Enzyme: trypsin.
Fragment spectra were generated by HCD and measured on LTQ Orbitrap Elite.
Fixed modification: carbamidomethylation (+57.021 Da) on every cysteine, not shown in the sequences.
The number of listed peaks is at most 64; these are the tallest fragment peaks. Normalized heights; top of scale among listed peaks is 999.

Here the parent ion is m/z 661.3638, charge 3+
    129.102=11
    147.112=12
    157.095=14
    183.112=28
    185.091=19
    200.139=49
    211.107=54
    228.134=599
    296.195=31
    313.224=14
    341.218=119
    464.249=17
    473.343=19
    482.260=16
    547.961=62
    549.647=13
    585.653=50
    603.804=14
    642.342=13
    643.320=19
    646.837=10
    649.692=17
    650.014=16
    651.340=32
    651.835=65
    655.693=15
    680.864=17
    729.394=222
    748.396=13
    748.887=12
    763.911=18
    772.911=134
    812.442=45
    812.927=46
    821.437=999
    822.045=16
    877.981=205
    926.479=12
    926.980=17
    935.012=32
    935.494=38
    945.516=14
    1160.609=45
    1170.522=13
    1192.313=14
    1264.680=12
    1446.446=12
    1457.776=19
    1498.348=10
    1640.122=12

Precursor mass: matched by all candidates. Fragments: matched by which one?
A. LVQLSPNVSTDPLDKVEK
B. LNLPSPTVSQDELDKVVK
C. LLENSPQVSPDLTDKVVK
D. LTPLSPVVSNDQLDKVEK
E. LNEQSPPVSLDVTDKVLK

B, that is, LNLPSPTVSQDELDKVVK.

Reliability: 99%
Identified fragments:
129.102,y1-H2O
147.112,y1
157.095,int(PS-CO)
185.091,int(PS)
200.139,a2
211.107,b2-NH3
228.134,b2
313.224,a3
341.218,b3
473.343,y4
482.260,int(PSPTV)
547.961,y15+++
585.653,y16+++
655.693,precursor-NH3+++
680.864,y12++
729.394,y13++
763.911,y14-H2O++
772.911,y14++
812.442,y15-H2O++
812.927,y15-NH3++
821.437,y15++
877.981,y16++
926.479,y17-NH3++
926.980,y17-NH3++ 13C
935.012,y17++
945.516,y8
1160.609,y10
1457.776,y13